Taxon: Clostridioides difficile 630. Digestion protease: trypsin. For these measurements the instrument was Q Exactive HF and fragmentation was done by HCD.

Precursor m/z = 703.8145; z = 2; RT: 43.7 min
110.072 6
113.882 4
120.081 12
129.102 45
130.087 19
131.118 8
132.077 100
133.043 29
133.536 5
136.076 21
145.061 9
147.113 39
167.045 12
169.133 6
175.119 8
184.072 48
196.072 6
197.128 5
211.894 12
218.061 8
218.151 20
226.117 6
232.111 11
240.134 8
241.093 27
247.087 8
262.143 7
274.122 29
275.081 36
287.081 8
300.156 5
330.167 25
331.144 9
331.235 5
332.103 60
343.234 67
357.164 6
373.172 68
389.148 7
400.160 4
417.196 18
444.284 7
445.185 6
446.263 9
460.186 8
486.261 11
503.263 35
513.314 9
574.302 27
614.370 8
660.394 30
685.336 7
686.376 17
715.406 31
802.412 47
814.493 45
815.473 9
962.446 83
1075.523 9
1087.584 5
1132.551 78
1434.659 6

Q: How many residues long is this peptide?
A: The peptide is 12 residues long.

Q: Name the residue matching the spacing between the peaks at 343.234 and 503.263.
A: A residue mass of 160.031, that of cysteine (C) with carbamidomethylation, matches the observed gap of 160.029.

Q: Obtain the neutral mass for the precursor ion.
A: 1405.614 Da = 2 × (m/z − 1.00728).

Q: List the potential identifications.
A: [Carbamidomethyl]-GC[Carbamidomethyl]GLC[Carbamidomethyl]VEAC[Carbamidomethyl]PVK, 0.85

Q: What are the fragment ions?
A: y8 (962.45); y10 (1132.55); y3 (343.23); b3 (332.10); y7 (802.41); y1-H2O (129.10); y1 (147.11); b2 (275.08); y4 (503.26); imm(C(cam)) (133.04); y5 (574.30); y1-NH3 (130.09); internal C[Carbamidomethyl]GL (331.14); y9 (1075.52); a2 (247.09); internal C[Carbamidomethyl]VEA (460.19); y6-H2O (685.34); internal C[Carbamidomethyl]VE (389.15); b4 (445.19); internal VEA (300.16)

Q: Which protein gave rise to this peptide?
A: 4Fe-4S ferredoxin, iron-sulfur binding domain protein, delta subunit (CD630_01150, Q18CK1), residues 15 to 26.